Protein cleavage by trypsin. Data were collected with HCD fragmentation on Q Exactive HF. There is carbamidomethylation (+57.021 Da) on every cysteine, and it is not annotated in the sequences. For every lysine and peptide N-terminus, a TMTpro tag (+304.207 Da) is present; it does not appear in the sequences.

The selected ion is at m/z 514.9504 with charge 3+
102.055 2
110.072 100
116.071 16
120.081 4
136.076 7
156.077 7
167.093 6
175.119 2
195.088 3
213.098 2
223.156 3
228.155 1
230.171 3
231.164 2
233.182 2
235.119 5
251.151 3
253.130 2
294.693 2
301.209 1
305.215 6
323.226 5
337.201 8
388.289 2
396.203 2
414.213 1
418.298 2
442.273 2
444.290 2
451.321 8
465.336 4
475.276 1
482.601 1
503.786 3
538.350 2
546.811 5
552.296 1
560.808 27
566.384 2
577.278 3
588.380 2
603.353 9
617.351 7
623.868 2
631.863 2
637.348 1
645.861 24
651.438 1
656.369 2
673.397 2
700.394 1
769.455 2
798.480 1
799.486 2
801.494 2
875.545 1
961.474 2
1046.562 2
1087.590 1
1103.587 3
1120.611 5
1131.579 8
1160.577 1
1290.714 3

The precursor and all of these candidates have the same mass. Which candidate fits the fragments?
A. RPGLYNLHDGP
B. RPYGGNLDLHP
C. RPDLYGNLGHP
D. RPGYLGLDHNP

C, i.e. RPDLYGNLGHP. The matched b and y ions number 2 for A, 5 for B, 12 for C and 2 for D.

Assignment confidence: 99%
Fragment assignments: {"immonium H": 110.072, "y1": 116.071, "immonium Y": 136.076, "GH-CO internal": 167.093, "GH internal": 195.088, "b1²⁺": 231.164, "y2-H2O": 235.119, "y2": 253.130, "whole tag": 305.215, "b3²⁺": 337.201, "b5²⁺": 475.276, "b6²⁺": 503.786, "b7-NH3²⁺": 552.296, "b7²⁺": 560.808, "y6-NH3": 577.278, "b8²⁺": 617.351, "b9-NH3²⁺": 637.348, "b9²⁺": 645.861, "b3-NH3": 656.369, "b3": 673.397, "b4-NH3": 769.455, "b7-NH3": 1103.587, "b7": 1120.611, "b9": 1290.714}